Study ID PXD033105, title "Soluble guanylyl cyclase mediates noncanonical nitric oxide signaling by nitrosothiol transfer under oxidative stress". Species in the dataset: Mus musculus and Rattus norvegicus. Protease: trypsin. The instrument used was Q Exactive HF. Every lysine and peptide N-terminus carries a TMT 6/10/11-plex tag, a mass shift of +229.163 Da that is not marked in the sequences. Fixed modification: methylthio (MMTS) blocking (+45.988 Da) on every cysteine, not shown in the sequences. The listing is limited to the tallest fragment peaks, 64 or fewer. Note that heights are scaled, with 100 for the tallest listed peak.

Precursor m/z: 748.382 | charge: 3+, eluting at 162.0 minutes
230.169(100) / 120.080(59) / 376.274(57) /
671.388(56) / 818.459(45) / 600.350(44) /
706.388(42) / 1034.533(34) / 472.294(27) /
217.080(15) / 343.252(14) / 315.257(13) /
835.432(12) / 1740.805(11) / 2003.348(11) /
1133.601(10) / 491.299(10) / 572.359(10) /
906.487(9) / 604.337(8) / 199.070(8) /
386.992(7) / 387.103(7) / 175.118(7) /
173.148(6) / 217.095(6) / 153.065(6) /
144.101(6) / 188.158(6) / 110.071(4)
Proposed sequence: LEQAFSEVSSTETNDK, 0.99
Mods: only the fixed ones
Intensity explained: 85%
Backbone bonds with an ion: 11 of 15
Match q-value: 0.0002
Protein match: Kinesin-like protein KIF15 (Kif15, Q7TSP2)
Protein's organism: Rattus norvegicus
Observed mass: 2242.124 Da
Order not shown by the fragments: S6-E7, S9-T11, T13-N14
What each peak is: imm(F) (120.080) | int(SE-H2O) (199.070) | int(SE) (217.080) | tag ion (230.169) | a1+ (315.257) | b1+ (343.252) | y1+ (376.274) | b2+ (472.294) | y2+ (491.299) | a3+ (572.359) | b3+ (600.350) | b4+ (671.388) | y4+ (706.388) | b5+ (818.459) | y5+ (835.432) | b7+ (1034.533) | b8+ (1133.601)